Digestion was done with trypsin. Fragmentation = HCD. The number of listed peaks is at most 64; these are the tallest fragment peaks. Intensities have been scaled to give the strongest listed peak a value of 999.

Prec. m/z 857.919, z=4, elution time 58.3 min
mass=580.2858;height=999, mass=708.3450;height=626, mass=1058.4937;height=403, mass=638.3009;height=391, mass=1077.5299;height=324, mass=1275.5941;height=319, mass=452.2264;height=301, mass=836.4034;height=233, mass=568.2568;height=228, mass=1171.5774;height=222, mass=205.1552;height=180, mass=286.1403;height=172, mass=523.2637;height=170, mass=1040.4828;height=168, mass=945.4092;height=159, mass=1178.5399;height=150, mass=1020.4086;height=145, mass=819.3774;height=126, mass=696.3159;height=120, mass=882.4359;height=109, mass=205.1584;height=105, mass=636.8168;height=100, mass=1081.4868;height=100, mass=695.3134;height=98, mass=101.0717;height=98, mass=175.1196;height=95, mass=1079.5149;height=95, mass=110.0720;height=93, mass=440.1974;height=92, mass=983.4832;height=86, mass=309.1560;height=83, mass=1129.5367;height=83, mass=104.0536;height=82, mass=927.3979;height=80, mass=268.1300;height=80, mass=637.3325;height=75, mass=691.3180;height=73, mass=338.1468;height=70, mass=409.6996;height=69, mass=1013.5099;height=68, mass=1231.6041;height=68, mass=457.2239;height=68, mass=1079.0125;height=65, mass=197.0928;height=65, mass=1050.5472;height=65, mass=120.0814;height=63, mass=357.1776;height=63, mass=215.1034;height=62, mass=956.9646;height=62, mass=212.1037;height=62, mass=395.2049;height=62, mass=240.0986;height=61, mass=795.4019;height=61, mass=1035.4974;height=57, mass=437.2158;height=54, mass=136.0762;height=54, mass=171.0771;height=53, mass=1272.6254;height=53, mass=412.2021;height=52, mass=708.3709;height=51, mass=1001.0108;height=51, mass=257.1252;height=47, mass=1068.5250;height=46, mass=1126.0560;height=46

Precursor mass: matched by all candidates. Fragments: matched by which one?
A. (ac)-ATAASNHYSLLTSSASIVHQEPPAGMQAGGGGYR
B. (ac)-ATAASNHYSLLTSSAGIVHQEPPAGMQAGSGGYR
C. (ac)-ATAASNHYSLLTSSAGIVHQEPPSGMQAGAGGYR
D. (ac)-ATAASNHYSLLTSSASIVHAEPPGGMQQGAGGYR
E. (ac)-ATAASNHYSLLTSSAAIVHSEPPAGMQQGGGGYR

Choice D ((ac)-ATAASNHYSLLTSSASIVHAEPPGGMQQGAGGYR). Ion types: b and y; matched: 15 for A, 15 for B, 18 for C, 26 for D and 21 for E.

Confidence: very strong, 99%
Assignments: 101.0717 is immonium Q | 104.0536 is immonium M | 110.0720 is immonium H | 136.0762 is immonium Y | 175.1196 is y1 | 197.0928 is b2-H2O | 212.1037 is PGG internal | 215.1034 is b2 | 257.1252 is QQ internal | 268.1300 is b3-H2O | 286.1403 is b3 | 309.1560 is PPGG internal | 338.1468 is HAE internal | 357.1776 is b4 | 395.2049 is y3 | 437.2158 is VHAE internal | 440.1974 is PPGGM internal | 452.2264 is y4 | 523.2637 is y5 | 568.2568 is PPGGMQ internal | 580.2858 is y6 | 636.8168 is b12²⁺ | 638.3009 is y13²⁺ | 691.3180 is y7-NH3 | 695.3134 is b7 | 708.3450 is y7 | 819.3774 is y8-NH3 | 836.4034 is y8 | 927.3979 is b9-H2O | 945.4092 is b9 | 1035.4974 is y21²⁺ | 1040.4828 is b10-H2O | 1058.4937 is b10 | 1068.5250 is b21-H2O²⁺ | 1077.5299 is b21²⁺ | 1079.0125 is y22²⁺ | 1079.5149 is y22²⁺ M+1 | 1081.4868 is y11 | 1126.0560 is b22²⁺ | 1129.5367 is y23²⁺ | 1171.5774 is b11 | 1178.5399 is y12 | 1231.6041 is b25²⁺ | 1272.6254 is b12 | 1275.5941 is y13